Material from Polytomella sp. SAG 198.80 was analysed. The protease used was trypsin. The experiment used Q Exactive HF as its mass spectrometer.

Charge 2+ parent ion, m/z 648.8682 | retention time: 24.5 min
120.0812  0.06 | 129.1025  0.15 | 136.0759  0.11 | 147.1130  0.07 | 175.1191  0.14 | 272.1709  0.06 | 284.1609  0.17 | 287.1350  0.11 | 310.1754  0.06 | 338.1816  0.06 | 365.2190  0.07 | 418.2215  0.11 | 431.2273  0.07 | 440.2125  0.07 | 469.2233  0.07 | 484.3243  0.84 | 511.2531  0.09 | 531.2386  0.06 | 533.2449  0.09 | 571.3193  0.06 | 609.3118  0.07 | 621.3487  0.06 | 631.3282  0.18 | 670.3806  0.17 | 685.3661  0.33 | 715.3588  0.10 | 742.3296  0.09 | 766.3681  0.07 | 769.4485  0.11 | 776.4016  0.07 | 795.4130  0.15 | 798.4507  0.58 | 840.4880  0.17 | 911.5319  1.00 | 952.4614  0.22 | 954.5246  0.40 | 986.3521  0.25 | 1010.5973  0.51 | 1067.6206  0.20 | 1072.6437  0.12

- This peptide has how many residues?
  It has 12 residues.

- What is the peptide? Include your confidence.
  1. QTLNAVADPVLR [99%]

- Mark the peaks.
  175.1191 y1
484.3243 y4
670.3806 y6
769.4485 y7
840.4880 y8
954.5246 y9
1067.6206 y10
440.2125 b4-NH3
511.2531 b5-NH3
795.4130 b8-H2O

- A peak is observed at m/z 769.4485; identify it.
  You are looking at y7 at m/z 769.4485, which corresponds to the last 7 residues (VADPVLR), charge 1+.